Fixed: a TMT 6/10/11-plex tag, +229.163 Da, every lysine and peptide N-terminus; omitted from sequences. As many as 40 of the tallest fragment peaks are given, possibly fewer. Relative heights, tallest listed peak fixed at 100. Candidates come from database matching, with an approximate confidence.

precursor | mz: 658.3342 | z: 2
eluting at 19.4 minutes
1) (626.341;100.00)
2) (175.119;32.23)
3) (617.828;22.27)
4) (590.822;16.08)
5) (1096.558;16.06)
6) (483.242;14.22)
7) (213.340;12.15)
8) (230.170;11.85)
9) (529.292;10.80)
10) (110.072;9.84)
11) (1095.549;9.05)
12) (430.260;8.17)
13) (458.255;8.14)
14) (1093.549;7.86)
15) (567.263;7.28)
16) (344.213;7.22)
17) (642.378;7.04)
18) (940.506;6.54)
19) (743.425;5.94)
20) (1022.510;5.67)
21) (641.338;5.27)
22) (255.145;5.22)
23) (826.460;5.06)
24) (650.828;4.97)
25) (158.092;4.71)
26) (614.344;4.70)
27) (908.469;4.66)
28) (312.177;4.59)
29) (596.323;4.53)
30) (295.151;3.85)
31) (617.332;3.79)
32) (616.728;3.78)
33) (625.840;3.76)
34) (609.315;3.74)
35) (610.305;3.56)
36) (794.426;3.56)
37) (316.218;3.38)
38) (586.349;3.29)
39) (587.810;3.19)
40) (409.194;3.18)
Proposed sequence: NNAITM(+15.99)NHR
Estimated probability: 0.99
Modified residues: oxidation on M6 | Chemical formula: C50[13C]4H91N18[15N]O17S | Calculated mass: 1314.6666 Da | Precursor mass error: -9.7 ppm | Explained intensity: 61% | Backbone bonds with an ion: 7 of 8 | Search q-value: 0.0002 | From protein: Nebulin (NEB, F6U1P4) | Precursor neutral mass: 1314.654 Da | Order taken from the database: M6-N7
Peaks accounted for:
y1: 175.12
y2: 312.18
b1: 344.21
b2: 458.26
b3: 529.29
b4: 642.38
b5: 743.43
y1-NH3: 158.09
y2-NH3: 295.15
y3-NH3: 409.19
y5-CH4SO: 610.31
y7-CH4SO: 794.43
y8-CH4SO: 908.47
b6-CH4SO: 826.46
b7-CH4SO: 940.51
a1: 316.22
a2: 430.26
p-CH4SO^2: 626.34
immonium H: 110.07
cleaved tag: 230.17

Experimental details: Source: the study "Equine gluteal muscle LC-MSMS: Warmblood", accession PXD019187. The sample was sourced from Equus caballus. Conditions of this sample: strain: Warmblood; material: gluteus medius muscle; mixed groups: myofibrillar myopathy and control horses in one TMT10 set; extract: RIPA buffer protein extract, tryptic peptides. Peptides were generated by digestion with trypsin. The measurements were made on Q Exactive HF.